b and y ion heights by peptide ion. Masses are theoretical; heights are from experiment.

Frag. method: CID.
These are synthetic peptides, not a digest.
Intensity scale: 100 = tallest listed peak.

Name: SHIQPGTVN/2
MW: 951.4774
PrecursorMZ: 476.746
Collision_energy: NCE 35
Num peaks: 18
225.098 3 b2
232.129 8 y2
282.150 1 b5 2+
333.177 1 y3
338.182 6 b3
361.185 1 b7 2+
390.198 2 y4
410.719 16 b8 2+
433.230 2 y8 2+
466.241 93 b4
487.251 100 y5
563.294 1 b5
615.310 4 y6
620.315 2 b6
721.363 15 b7
728.394 2 y7
820.431 52 b8
865.453 1 y8

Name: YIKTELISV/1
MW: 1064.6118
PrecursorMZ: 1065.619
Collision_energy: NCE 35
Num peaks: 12
318.202 1 y3
405.250 1 b3
431.286 1 y4
506.297 2 b4
560.329 1 y5
635.340 6 b5
661.377 1 y6
748.424 22 b6
789.472 8 y7
861.508 100 b7
902.556 1 y8
948.540 32 b8

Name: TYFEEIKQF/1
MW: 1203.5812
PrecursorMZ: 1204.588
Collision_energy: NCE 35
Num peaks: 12
412.187 1 b3
422.240 12 y3
535.324 7 y4
541.229 3 b4
664.366 3 y5
670.272 21 b5
783.356 34 b6
793.409 3 y6
911.451 9 b7
940.477 7 y7
1039.510 100 b8
1103.541 1 y8

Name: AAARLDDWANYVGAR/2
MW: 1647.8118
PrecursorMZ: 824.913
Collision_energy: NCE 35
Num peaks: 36
246.156 1 y2
303.178 1 y3
357.182 1 b7 2+
370.220 4 b4
375.698 1 y7 2+
402.246 1 y4
450.222 1 b8 2+
483.304 2 b5
485.741 1 b9 2+
526.251 2 y9 2+
542.762 1 b10 2+
565.309 3 y5
583.765 1 y10 2+
598.331 27 b6
640.307 1 y11 2+
673.828 1 b12 2+
679.352 4 y6
702.339 1 b13 2+
713.358 81 b7
718.357 2 y12 2+
737.857 1 b14 2+
750.389 7 y7
753.876 1 y13 2+
789.395 1 y14 2+
899.437 2 b8
936.469 100 y8
970.474 3 b9
1051.496 29 y9
1084.517 5 b10
1166.522 7 y10
1247.580 4 b11
1279.607 8 y11
1346.649 4 b12
1403.670 1 b13
1435.708 1 y12
1474.707 4 b14

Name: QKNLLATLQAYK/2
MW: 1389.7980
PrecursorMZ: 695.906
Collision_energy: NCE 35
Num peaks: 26
257.161 4 b2
310.176 10 y2
362.205 2 y6 2+
371.204 10 b3
381.213 15 y3
385.232 4 b7 2+
397.724 3 y7 2+
454.266 7 y8 2+
484.288 6 b4
509.272 22 y4
541.322 7 b10 2+
597.372 16 b5
622.356 34 y5
631.877 26 y11 2+
668.409 100 b6
723.404 44 y6
769.457 6 b7
794.441 100 y7
882.541 7 b8
907.525 63 y8
1010.599 7 b9
1020.609 19 y9
1081.636 6 b10
1134.652 65 y10
1244.700 9 b11
1262.747 10 y11

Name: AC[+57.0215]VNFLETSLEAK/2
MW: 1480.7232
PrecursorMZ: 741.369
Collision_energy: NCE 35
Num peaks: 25
218.150 10 y2
232.075 12 b2
331.143 16 b3
347.193 13 y3
389.203 1 y7 2+
445.186 9 b4
460.277 18 y4
519.279 1 y9 2+
547.309 35 y5
576.301 23 y10 2+
592.255 32 b5
625.835 5 y11 2+
648.356 47 y6
705.339 40 b6
777.399 72 y7
834.381 17 b7
890.483 94 y8
935.429 10 b8
1022.461 8 b9
1037.551 42 y9
1135.545 10 b10
1151.594 100 y10
1250.663 79 y11
1264.588 40 b11
1335.625 27 b12

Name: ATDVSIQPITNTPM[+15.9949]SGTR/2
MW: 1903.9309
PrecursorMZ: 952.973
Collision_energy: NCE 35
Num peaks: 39
276.167 1 y2
288.119 1 b3
333.188 1 y3
387.187 3 b4
420.220 1 y4
474.219 2 b5
490.727 1 y9 2+
547.269 1 y10 2+
567.255 1 y5
587.304 7 b6
595.795 1 y11 2+
659.825 4 y12 2+
664.308 18 y6
715.362 16 b7
716.367 3 y13 2+
759.883 4 y14 2+
765.356 11 y7
809.417 3 y15 2+
812.415 2 b8
866.930 2 y16 2+
879.399 9 y8
917.454 2 y17 2+
925.499 12 b9
980.447 21 y9
1026.547 4 b10
1093.531 2 y10
1140.589 4 b11
1190.583 100 y11
1241.637 11 b12
1318.642 34 y12
1338.690 1 b13
1431.726 4 y13
1485.725 1 b14
1518.758 5 y14
1572.757 1 b15
1617.827 1 y15
1629.779 1 b16
1730.827 2 b17
1732.853 1 y16

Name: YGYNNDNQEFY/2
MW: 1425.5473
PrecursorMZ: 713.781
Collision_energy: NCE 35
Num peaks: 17
221.092 1 b2
329.150 35 y2
384.155 5 b3
458.192 10 y3
498.198 14 b4
586.251 13 y4
612.241 11 b5
700.294 9 y5
727.268 14 b6
815.321 7 y6
841.311 9 b7
929.364 10 y7
969.370 17 b8
1043.406 6 y8
1098.412 100 b9
1206.470 1 y9
1245.481 61 b10

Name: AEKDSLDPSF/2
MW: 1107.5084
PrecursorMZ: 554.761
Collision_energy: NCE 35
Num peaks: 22
166.086 4 y1
201.087 5 b2
253.118 6 y2
266.124 1 b5 2+
329.182 2 b3
350.171 82 y3
428.706 2 b8 2+
444.209 5 b4
454.722 1 y8 2+
465.198 39 y4
472.222 14 b9 2+
519.243 1 y9 2+
531.241 6 b5
578.282 2 y5
644.325 39 b6
665.314 2 y6
759.352 100 b7
780.341 6 y7
856.405 2 b8
908.436 17 y8
943.437 18 b9
1037.479 1 y9

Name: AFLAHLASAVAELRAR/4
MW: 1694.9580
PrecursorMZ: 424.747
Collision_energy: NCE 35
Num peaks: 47
134.757 1 y3 3+
172.452 1 y4 3+
175.119 1 y1
215.466 1 y5 3+
219.113 6 b2
239.145 1 y6 3+
246.156 1 y2
258.174 1 y4 2+
272.168 1 y7 3+
295.847 1 y8 3+
324.858 1 y9 3+
327.192 1 b6 2+
332.197 1 b3
348.537 1 y10 3+
358.214 1 y6 2+
362.711 1 b7 2+
386.231 1 y11 3+
402.257 1 y3
403.234 1 b4
406.227 2 b8 2+
431.918 4 y12 3+
441.745 1 b9 2+
443.267 1 y8 2+
455.597 13 y13 3+
484.277 1 b14 3+
486.783 2 y9 2+
491.279 1 b10 2+
493.291 100 y14 3+
507.956 1 b15 3+
515.341 5 y4
522.301 1 y10 2+
540.293 1 b5
542.314 8 y15 3+
578.844 1 y11 2+
591.319 1 b12 2+
644.384 1 y5
647.373 1 y12 2+
647.861 1 b13 2+
653.377 1 b6
682.891 1 y13 2+
715.421 1 y6
724.414 1 b7
761.430 1 b15 2+
811.446 1 b8
814.489 1 y7
882.483 1 b9
981.552 1 b10

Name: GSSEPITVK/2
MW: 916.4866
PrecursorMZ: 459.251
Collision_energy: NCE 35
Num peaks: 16
145.061 5 b2
147.113 3 y1
232.093 1 b3
246.181 4 y2
279.186 9 y5 2+
347.229 10 y3
361.135 20 b4
387.224 51 y7 2+
430.740 3 y8 2+
557.366 100 y5
571.272 6 b6
672.320 3 b7
686.408 15 y6
771.388 8 b8
773.440 40 y7
860.472 1 y8

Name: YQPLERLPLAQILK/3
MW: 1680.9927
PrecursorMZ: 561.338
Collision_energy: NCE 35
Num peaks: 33
187.144 1 y3 2+
251.173 1 y4 2+
260.197 1 y2
292.129 13 b2
343.234 1 y6 2+
373.281 1 y3
389.182 1 b3
391.760 1 y7 2+
394.208 1 b6 2+
448.302 1 y8 2+
450.751 1 b7 2+
499.277 1 b8 2+
501.340 1 y4
502.266 1 b4
526.353 1 y9 2+
555.819 1 b9 2+
572.377 1 y5
590.874 1 y10 2+
591.338 1 b10 2+
631.309 1 b5
647.416 1 y11 2+
655.367 1 b11 2+
685.461 1 y6
695.943 100 y12 2+
711.909 1 b12 2+
759.972 1 y13 2+
768.451 1 b13 2+
782.513 3 y7
787.410 1 b6
895.598 1 y8
900.494 1 b7
1051.699 1 y9
1110.631 1 b9